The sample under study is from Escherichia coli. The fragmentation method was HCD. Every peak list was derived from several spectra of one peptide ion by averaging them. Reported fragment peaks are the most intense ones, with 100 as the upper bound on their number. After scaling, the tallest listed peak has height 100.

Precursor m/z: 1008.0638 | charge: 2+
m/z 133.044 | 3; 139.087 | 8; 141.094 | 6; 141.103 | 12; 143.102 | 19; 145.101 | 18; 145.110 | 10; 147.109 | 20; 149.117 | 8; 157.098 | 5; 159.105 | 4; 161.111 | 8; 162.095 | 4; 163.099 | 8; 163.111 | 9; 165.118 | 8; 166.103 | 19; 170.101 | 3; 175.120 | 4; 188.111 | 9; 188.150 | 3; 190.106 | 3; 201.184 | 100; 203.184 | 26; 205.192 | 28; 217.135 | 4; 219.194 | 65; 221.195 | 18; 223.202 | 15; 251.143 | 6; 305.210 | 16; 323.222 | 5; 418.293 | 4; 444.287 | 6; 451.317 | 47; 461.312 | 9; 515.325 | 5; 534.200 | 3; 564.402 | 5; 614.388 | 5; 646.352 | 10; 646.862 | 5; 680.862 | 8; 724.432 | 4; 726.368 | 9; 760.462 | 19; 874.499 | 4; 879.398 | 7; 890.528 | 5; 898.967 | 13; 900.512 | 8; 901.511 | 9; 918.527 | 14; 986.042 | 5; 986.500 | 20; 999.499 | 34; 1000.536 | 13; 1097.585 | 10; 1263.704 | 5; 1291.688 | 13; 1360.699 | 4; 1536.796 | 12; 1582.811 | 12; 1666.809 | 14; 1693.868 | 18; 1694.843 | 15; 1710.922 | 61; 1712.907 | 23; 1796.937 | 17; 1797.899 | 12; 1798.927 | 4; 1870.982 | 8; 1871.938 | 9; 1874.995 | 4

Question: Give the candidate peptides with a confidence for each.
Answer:
1. (+304.21)-RAVEGTPFEC(+57.02)LK(+304.21) (confident, 99%)

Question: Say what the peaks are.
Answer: 451.317 -> y1; 564.402 -> y2; 724.432 -> y3; 1000.536 -> y5; 1097.585 -> y6; 461.312 -> b1; 760.462 -> b4; 918.527 -> b6; 1291.688 -> b9; 646.352 -> b9^2; 726.368 -> b10^2; 1536.796 -> y11-H2O; 515.325 -> b2-NH3; 614.388 -> b3-NH3; 900.512 -> b6-H2O; 901.511 -> b6-NH3; 890.528 -> a6; 1263.704 -> a9; 133.044 -> Imm-C(cam); 305.210 -> tag ion; 646.862 -> b9^2 M+1

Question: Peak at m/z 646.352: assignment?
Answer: m/z 646.352 corresponds to b9^2, i.e. the first 9 residues (RAVEGTPFE), charge 2+.

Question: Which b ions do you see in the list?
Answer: b1, b4, b6, b9 and b10.